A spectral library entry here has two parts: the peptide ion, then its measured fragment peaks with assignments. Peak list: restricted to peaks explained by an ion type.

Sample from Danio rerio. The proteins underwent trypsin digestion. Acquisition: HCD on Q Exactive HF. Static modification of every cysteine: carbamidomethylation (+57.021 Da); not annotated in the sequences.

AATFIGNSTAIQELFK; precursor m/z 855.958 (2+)
120.08 21 immonium F
129.10 10 y1-H2O
143.08 6 b2
147.11 11 y1
157.13 8 int(AI-CO)
185.13 12 int(AI)
221.13 8 int(TF-CO)
226.12 22 b3-H2O
233.17 11 int(FI-CO)
244.13 28 b3
249.12 14 int(TF)
261.16 6 int(FI)
294.18 13 y2
363.20 11 a4
373.19 34 b4-H2O
391.20 20 b4
407.27 8 y3
486.27 7 b5-H2O
504.28 5 b5
536.31 7 y4
543.29 5 b6-H2O
664.37 16 y5
777.46 12 y6
848.49 10 y7
949.54 16 y8
1036.57 20 y9
1150.61 20 y10
1207.63 100 y11
1303.68 6 y12-NH3
1320.71 24 y12
1467.77 5 y13
Chance of being right: 0.99

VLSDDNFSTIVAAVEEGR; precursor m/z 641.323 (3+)
115.09 5 int(AA-CO)
120.08 35 immonium F
143.08 5 int(AA)
143.12 21 int(VA-CO)
171.11 14 int(VA)
173.13 5 int(LS-CO)
175.12 9 y1
185.17 47 a2
187.14 7 int(TI-CO)
197.13 5 int(TI-H2O)
201.12 10 int(LS)
213.16 24 b2
215.14 7 int(TI)
232.14 16 y2
242.15 5 int(VAA)
361.18 17 y3
432.13 4 int(SDDN)
472.21 8 y4-H2O
490.23 36 y4
589.29 48 y5
660.33 64 y6
731.37 100 y7
791.36 5 b7
830.44 51 y8
961.42 21 b9-H2O
979.44 9 b9
1044.58 5 y10
1074.51 7 b10-H2O
1092.52 5 b10
Chance of being right: 0.99

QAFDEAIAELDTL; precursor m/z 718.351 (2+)
120.08 37 immonium F
132.10 23 y1
172.11 12 a2
173.09 17 int(EA-CO)
189.09 25 int(DT-CO)
200.10 23 b2
201.09 60 int(EA)
201.12 48 int(LD-CO)
215.14 36 y2-H2O
217.08 65 int(DT)
229.12 24 int(LD)
233.15 100 y2
245.08 20 int(DE)
263.10 15 int(FD)
314.17 22 int(EAI)
316.11 27 int(DEA)
330.17 56 y3-H2O
340.15 14 int(ELD-H2O)
347.17 17 b3
358.16 12 int(ELD)
385.21 11 int(EAIA)
392.14 15 int(FDE)
429.20 29 int(DEAI)
443.25 25 y4-H2O
444.19 12 b4-H2O
445.17 23 b4-NH3
463.18 23 int(AFDE)
573.23 15 b5-H2O
574.21 20 b5-NH3
643.33 21 y6-H2O
644.27 25 b6-H2O
645.25 35 b6-NH3
662.28 52 b6
757.35 26 b7-H2O
758.34 21 b7-NH3
775.36 44 b7
828.39 18 b8-H2O
846.40 24 b8
957.44 24 b9-H2O
975.44 29 b9
Chance of being right: 0.99